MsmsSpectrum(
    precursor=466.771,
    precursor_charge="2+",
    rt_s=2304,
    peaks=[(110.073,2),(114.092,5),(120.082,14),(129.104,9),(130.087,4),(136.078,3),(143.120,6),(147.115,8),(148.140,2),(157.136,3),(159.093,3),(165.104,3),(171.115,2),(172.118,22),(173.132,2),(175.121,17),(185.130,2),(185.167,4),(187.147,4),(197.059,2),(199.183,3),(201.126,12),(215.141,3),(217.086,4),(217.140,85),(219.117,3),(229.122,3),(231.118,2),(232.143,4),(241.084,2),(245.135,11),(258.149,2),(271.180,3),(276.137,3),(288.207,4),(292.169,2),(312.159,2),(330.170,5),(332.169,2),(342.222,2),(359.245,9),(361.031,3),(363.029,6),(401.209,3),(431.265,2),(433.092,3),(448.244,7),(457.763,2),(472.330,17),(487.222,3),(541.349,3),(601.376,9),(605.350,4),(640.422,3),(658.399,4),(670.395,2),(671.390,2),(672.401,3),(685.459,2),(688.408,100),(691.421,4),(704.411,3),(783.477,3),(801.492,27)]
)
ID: MLSELAIR
Confidence in the match: 0.99
Theoretical neutral mass: 931.5161 Da; Share of listed intensity explained: 66%; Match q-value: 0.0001; Measured neutral mass: 931.527 Da
Peak assignments:
mz,ion
157.136,int LA-CO
173.132,int LS-CO
175.121,y1
185.130,int LA
201.126,int LS
217.086,int SE
217.140,a2
245.135,b2
271.180,y2-NH3
288.207,y2
312.159,int LSE-H2O
330.170,int LSE
332.169,b3
342.222,y3-NH3
359.245,y3
401.209,int SELA
457.763,precursor-H2O²⁺
472.330,y4
601.376,y5
670.395,y6-H2O
688.408,y6
783.477,y7-H2O
801.492,y7

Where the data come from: Cleavage enzyme: trypsin. Instrument: Orbitrap Fusion; fragmentation: HCD.